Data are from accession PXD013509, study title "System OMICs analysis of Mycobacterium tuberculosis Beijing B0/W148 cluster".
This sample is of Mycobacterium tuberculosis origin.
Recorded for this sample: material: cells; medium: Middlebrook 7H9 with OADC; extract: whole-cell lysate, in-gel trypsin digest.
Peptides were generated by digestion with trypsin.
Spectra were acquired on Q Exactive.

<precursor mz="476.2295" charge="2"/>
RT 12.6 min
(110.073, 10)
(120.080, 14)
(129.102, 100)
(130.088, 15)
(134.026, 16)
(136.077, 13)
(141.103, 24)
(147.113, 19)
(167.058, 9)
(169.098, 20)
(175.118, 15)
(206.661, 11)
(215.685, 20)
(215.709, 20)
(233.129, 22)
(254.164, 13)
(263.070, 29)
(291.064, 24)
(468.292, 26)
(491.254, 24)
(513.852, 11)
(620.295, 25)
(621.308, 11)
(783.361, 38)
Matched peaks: 783.361: y6; 620.295: y5; 491.254: y4; 141.103: a2; 169.098: b2; 175.118: y1; 136.077: imm(Y)
Putative IDs:
* APYETTNR - 0.99
Modifications: none | Molecular formula: C40H62N12O15 | Error: -1.4 ppm | Share of listed intensity explained: 30% | Backbone bonds with an ion: 4 of 7 | Organism: Mycobacterium tuberculosis | Stretches of unproven order: A1-P2, T5-N7